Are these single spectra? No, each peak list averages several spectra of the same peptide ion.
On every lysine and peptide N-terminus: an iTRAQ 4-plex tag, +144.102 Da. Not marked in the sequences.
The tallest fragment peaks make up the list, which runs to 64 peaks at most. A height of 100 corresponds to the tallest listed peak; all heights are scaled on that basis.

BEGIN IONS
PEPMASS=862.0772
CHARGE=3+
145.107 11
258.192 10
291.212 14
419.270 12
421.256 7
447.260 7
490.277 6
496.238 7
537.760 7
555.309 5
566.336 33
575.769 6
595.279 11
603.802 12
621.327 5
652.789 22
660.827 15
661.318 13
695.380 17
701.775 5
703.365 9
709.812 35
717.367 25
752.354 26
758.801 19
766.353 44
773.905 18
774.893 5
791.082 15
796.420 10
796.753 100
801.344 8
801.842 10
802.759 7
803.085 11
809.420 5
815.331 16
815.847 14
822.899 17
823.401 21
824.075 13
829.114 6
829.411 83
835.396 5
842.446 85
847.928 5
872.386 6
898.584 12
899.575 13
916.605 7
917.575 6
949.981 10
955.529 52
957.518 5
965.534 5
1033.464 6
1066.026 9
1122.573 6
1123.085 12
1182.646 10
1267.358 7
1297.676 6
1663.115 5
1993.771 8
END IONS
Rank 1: IYS(+79.97)MKT(+79.97)DDNIIFEFQK - 99%
PTMs: phosphorylation on S3 and phosphorylation on T6; Order not fixed by the main ion series: S3-K5, T6-D7
What each peak is: 145.11 -> intact tag, 258.19 -> b1, 291.21 -> y1, 419.27 -> y2, 421.26 -> b2, 447.26 -> b5-98^2+, 490.28 -> b3-98, 496.24 -> b5^2+, 537.76 -> b6-98^2+, 566.34 -> y3, 595.28 -> b7-98^2+, 652.79 -> b8-98^2+, 695.38 -> y4, 701.78 -> b8^2+, 709.81 -> b9-98^2+, 758.80 -> b9^2+, 766.35 -> b10-98^2+, 815.33 -> b10^2+, 822.90 -> b11-98^2+, 823.40 -> b11-98^2+ isotope, 829.41 -> prec-98^3+, 842.45 -> y5, 949.98 -> y13-98^2+, 955.53 -> y6, 1182.65 -> y8, 1297.68 -> y9

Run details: Origin (species): Plasmodium falciparum. MS2 fragmentation method: HCD.